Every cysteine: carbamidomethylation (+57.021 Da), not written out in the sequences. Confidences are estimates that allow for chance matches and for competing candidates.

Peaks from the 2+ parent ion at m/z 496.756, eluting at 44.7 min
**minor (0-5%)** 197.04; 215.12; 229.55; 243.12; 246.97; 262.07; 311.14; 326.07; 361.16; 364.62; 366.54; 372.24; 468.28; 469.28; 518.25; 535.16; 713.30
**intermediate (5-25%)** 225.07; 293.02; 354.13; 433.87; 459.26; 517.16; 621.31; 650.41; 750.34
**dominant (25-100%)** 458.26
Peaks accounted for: 458.26: y4, 354.13: b3-H2O, 621.31: y5, 517.16: b4-H2O, 750.34: y6, 459.26: y4+i, 225.07: b2-H2O, 262.07: y2, 311.14: y5^2, 361.16: y3, 215.12: a2, 243.12: b2, 535.16: b4, 518.25: b4-H2O+i, 713.30: b6-H2O
Possible identities: {"ELEYPVSR": 0.99}
Elemental formula: C44H69N11O15 | Bond coverage: 5 of 7 | Protein: L-lactate dehydrogenase (ldh, P0C0J2) | Measured neutral mass: 991.497 Da

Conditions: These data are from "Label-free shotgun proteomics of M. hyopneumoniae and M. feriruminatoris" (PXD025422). Organisms in this study: Mesomycoplasma hyopneumoniae 232 and Mycoplasma feriruminatoris. Conditions of this sample: strain: 232; material: cells; medium: Hayflick medium without glucose with 0.5% sodium pyruvate; time: 48 h growth. The digest was prepared with trypsin. MS instrument: LTQ Orbitrap Velos | fragmentation: CID. The fragment scans are low resolution (about ±0.5 m/z).